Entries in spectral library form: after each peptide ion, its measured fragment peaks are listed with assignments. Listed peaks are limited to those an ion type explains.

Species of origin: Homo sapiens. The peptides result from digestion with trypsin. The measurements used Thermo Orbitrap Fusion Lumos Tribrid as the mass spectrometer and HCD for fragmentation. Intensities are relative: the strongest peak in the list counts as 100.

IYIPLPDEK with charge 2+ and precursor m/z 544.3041
84.0443 9 immonium E-H2O
84.0805 9 immonium K-NH3
86.0962 100 immonium L/I
88.0391 8 immonium D
102.0546 10 immonium E
129.1020 10 y(1)-H2O
130.0861 6 y(1)-NH3
136.0753 40 immonium Y
147.1124 10 y(1)
183.1484 11 IP-CO internal
185.0912 3 PD-CO internal
211.1431 9 IP internal
213.0876 5 PD internal
249.1592 70 a(2)
258.1441 8 y(2)-H2O
276.1545 16 y(2)
277.1543 39 b(2)
342.1297 10 PDE internal
391.1810 4 y(3)
423.2268 4 PLPD internal
470.2188 4 y(4)-H2O
488.2349 73 y(4)
552.2640 3 PLPDE internal
601.3185 7 y(5)
698.3716 30 y(6)
811.4622 6 y(7)
How sure: near certain, 99%

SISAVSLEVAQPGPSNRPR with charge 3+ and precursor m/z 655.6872
131.0815 4 SA-CO internal
143.1176 4 AV-CO internal
157.0967 9 PS-CO internal
159.0773 6 SA internal
159.1127 39 VS-CO internal
171.1125 5 AV internal
173.1282 100 a(2)
175.1188 5 y(1)
185.0915 6 PS internal
187.1075 24 VS internal
201.1233 26 b(2)
215.1373 4 LE-CO internal
229.1175 5 EV internal
243.1358 4 LE internal
258.1472 5 SAV internal
270.1450 14 b(3)-H2O
272.1703 9 y(2)
288.1550 5 b(3)
300.1552 5 EVA internal
300.1912 5 VSL internal
341.1827 13 b(4)-H2O
345.1760 6 SAVS internal
429.2343 5 VSLE internal
440.7409 14 y(8)²⁺
496.2655 4 y(9)-NH3²⁺
540.2907 10 y(10)²⁺
589.8228 14 y(11)²⁺
710.8895 15 y(13)²⁺
745.3860 5 y(14)-H2O²⁺
754.4044 66 y(14)²⁺
803.9413 28 y(15)²⁺
839.4603 18 y(16)²⁺
862.4579 4 y(8)-H2O
863.4510 31 y(8)-NH3
874.4689 9 y(17)-NH3²⁺
880.4737 20 y(8)
882.9747 90 y(17)²⁺
1079.5813 5 y(10)
How sure: near certain, 99%

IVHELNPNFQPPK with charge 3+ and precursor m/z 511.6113
101.0708 15 immonium Q
102.0549 13 immonium E
110.0711 48 immonium H
120.0806 100 immonium F
129.1021 18 y(1)-H2O
130.0861 12 y(1)-NH3
147.1126 17 y(1)
226.1544 9 y(2)-H2O
244.1651 25 y(2)
341.2185 99 y(3)
350.2184 14 b(3)
359.1710 10 PNF internal
366.1781 15 VHE internal
414.2234 12 y(7)²⁺
451.2681 10 y(4)-H2O
452.2535 8 y(4)-NH3
479.2628 30 b(4)
494.2353 10 HELN internal
706.3900 17 b(6)
730.3829 13 y(6)
How sure: near certain, 99%

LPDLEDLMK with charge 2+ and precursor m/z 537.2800
84.0801 8 immonium K-NH3
86.0961 100 immonium L/I
129.1015 15 y(1)-H2O
147.1126 11 y(1)
278.1528 13 y(2)
326.1723 9 b(3)
391.2338 14 y(3)
480.7401 30 y(8)²⁺
506.2639 12 y(4)
748.3873 22 y(6)
863.4123 14 y(7)
How sure: near certain, 99%

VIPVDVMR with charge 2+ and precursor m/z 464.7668
86.0962 100 immonium L/I
169.1331 47 PV-CO internal
175.1187 24 y(1)
185.1644 50 a(2)
197.1281 11 PV internal
213.1590 6 b(2)
289.1324 8 y(2)-NH3
312.1547 17 PVD internal
358.6913 14 y(6)²⁺
405.2274 31 y(3)
411.2213 6 PVDV internal
503.2242 3 y(4)-NH3
520.2543 50 y(4)
619.3235 29 y(5)
716.3751 35 y(6)
How sure: near certain, 99%